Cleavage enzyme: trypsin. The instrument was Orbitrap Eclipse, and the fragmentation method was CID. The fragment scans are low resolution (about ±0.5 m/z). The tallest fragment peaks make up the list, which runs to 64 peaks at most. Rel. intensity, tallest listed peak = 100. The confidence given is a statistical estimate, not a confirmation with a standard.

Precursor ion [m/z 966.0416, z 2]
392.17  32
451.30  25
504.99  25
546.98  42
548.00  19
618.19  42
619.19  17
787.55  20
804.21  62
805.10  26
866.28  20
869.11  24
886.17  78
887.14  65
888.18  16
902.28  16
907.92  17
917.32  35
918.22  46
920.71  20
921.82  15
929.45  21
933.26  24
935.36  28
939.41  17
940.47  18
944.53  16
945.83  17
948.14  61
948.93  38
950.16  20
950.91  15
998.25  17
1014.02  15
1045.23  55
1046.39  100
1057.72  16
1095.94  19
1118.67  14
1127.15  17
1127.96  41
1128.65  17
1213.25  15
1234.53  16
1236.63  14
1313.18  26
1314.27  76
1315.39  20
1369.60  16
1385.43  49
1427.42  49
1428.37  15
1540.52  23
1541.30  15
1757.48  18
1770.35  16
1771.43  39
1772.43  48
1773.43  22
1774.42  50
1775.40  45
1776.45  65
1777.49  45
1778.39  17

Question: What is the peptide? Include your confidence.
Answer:
#1 [TMTpro]-SLLGEIQPLEGSVER, secure, 99%

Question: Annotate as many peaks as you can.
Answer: b1 392.17; b2 504.99; y5 546.98; y5 13C 548.00; b3 618.19; b3 13C 619.19; b5 804.21; b5 13C 805.10; y8-NH3 869.11; y8 886.17; b6 917.32; b7 1045.23; y10 1127.15

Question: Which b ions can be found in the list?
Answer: b1, b2, b3, b5, b6 and b7.

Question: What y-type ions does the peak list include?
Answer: y5, y8 and y10.

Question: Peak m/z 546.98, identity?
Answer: m/z 546.98 is identified as y5, representing the last 5 residues (GSVER), charge 1+.

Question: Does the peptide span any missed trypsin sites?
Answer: No site was missed.